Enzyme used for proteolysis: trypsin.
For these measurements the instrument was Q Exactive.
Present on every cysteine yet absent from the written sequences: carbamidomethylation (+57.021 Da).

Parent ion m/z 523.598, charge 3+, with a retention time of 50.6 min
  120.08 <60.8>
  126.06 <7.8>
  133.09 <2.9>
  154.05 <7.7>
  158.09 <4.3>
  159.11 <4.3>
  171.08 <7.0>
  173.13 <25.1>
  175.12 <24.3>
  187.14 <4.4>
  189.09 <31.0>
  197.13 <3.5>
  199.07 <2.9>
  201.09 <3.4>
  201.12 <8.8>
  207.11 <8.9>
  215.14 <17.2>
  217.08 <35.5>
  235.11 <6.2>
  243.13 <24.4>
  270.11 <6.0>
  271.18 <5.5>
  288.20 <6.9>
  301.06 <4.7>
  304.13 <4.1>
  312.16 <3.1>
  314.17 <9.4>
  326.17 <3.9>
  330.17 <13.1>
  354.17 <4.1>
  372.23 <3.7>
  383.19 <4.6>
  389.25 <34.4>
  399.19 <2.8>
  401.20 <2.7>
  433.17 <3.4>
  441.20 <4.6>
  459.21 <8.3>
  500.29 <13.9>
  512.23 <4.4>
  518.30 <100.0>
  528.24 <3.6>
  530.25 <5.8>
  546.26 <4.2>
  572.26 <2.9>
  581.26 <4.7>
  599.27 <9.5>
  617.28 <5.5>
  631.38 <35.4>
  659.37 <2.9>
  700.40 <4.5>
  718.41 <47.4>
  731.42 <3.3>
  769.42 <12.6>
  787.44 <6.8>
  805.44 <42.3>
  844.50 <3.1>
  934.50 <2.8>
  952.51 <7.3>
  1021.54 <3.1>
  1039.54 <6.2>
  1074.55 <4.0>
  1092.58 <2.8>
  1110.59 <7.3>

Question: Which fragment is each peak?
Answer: 175.12 (y1 +R) | 288.20 (y2 +L) | 389.25 (y3 +T) | 518.30 (y4 +E) | 631.38 (y5 +I) | 718.41 (y6 +S) | 805.44 (y7 +S) | 952.51 (y8 +F) | 1039.54 (y9 +S) | 1110.59 (y10 +A) | 217.08 (b2 +SE) | 330.17 (b3 +L) | 459.21 (b4 +E) | 530.25 (b5 +A) | 617.28 (b6 +S) | 158.09 (y1-NH3) | 271.18 (y2-NH3) | 372.23 (y3-NH3) | 500.29 (y4-H2O) | 700.40 (y6-H2O) | 787.44 (y7-H2O) | 934.50 (y8-H2O) | 1021.54 (y9-H2O) | 1092.58 (y10-H2O) | 199.07 (b2-H2O) | 312.16 (b3-H2O) | 441.20 (b4-H2O) | 512.23 (b5-H2O) | 599.27 (b6-H2O) | 189.09 (a2) | 173.13 (internal SI-CO) | 187.14 (internal TL-CO) | 197.13 (internal TL-H2O) | 201.09 (internal EA) | 201.12 (internal SI) | 207.11 (internal SF-CO) | 215.14 (internal TL) | 235.11 (internal SF) | 243.13 (internal EL) | 314.17 (internal LEA) | 401.20 (internal LEAS) | 120.08 (F immonium)

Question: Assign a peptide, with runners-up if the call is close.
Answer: SELEASFSSIETLR (confidence 0.99)

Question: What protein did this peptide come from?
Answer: Manganese/iron superoxide dismutase C-terminal domain-containing protein (FUG_LOCUS426011, A0A2H3HBB1, Gibberella zeae), residues 125 to 138.

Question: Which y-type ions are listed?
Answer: y1, y2, y3, y4, y5, y6, y7, y8, y9 and y10.